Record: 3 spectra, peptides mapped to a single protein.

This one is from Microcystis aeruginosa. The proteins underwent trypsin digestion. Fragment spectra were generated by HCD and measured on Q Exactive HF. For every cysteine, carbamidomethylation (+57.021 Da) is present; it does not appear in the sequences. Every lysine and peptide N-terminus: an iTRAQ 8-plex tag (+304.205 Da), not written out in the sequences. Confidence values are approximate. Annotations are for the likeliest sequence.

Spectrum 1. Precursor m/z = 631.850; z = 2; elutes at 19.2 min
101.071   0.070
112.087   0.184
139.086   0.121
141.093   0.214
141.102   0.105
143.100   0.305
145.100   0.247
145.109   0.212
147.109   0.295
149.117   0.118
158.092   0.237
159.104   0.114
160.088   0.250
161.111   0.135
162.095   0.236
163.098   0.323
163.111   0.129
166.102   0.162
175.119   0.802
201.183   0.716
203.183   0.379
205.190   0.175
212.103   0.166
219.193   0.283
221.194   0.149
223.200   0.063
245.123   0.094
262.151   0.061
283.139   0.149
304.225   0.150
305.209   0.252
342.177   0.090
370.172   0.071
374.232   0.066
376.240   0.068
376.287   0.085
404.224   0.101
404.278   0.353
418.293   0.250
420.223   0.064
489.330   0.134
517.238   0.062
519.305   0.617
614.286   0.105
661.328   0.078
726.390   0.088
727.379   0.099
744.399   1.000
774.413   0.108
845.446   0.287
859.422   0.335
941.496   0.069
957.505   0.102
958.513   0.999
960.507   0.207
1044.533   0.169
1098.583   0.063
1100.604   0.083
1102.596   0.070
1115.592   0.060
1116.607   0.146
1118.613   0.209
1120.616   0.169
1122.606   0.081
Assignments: 112.087 [imm(R-NH3)], 158.092 [y1-NH3], 175.119 [y1], 245.123 [y2-NH3], 262.151 [y2], 283.139 [internal PNA], 370.172 [internal PNAS], 376.287 [a1], 404.278 [b1], 420.223 [y4], 517.238 [y5-NH3], 519.305 [b2], 614.286 [y6-NH3], 726.390 [y7-H2O], 727.379 [y7-NH3], 744.399 [y7], 859.422 [y8]
Suggested sequence: VDLPNASSR
Certainty: confident

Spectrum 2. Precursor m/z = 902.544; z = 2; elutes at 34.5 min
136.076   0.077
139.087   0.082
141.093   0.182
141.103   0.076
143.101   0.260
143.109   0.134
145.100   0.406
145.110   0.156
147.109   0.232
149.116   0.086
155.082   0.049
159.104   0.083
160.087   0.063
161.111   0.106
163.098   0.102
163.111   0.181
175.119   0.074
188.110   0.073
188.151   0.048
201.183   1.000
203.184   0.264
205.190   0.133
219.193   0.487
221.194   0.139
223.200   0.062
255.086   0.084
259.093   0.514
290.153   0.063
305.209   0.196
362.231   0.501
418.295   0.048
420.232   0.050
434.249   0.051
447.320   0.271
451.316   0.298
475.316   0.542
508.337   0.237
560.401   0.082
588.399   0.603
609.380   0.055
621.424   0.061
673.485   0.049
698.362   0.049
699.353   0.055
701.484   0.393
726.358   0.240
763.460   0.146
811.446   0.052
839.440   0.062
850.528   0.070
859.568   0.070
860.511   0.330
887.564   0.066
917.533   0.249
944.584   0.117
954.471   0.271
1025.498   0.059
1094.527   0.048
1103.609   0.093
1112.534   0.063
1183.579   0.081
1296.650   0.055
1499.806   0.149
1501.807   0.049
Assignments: 305.209 [cleaved tag], 362.231 [b1], 447.320 [a2], 451.316 [y1], 475.316 [b2], 508.337 [y2], 560.401 [a3], 588.399 [b3], 609.380 [y3], 673.485 [a4], 701.484 [b4], 763.460 [y5], 859.568 [a5], 860.511 [y6], 887.564 [b5], 917.533 [y7], 944.584 [b6], 1103.609 [y8]
Suggested sequence: GILLWGPPGTGK
Certainty: confident

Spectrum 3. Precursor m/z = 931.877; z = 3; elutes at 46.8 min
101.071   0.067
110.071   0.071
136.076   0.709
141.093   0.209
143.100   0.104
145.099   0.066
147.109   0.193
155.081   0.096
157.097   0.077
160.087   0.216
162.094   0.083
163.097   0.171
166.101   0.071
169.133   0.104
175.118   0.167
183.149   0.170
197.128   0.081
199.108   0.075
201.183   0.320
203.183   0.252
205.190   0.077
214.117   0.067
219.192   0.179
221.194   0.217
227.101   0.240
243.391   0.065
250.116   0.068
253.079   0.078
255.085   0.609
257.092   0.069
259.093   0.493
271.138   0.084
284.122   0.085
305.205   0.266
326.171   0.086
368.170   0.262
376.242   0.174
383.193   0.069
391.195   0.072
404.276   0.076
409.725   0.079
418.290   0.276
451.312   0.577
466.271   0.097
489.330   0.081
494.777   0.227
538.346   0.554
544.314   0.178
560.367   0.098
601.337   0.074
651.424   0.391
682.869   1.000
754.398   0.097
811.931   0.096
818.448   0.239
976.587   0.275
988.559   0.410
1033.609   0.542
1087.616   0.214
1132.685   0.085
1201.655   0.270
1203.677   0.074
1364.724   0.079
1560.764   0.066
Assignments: 136.076 [imm(Y)], 271.138 [internal GVN], 284.122 [internal GPE], 326.171 [internal PEV], 376.242 [b1], 391.195 [internal NYI], 451.312 [y1], 489.330 [b2], 538.346 [y2], 560.367 [b3], 651.424 [y3], 818.448 [b5], 976.587 [y6], 988.559 [b7], 1033.609 [y7], 1087.616 [b8], 1132.685 [y8], 1201.655 [b9], 1364.724 [b10]
Suggested sequence: ALAEELGVNYIALVGPEVISK
Certainty: confident

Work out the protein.
Cell division protein (ftsH, B0JPM0).

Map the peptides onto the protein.
ALAEELGVNYIALVGPEVISK (147-167), GILLWGPPGTGK (396-407), VDLPNASSR (527-535).

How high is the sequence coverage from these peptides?
Coverage = 42/614 residues = 7%.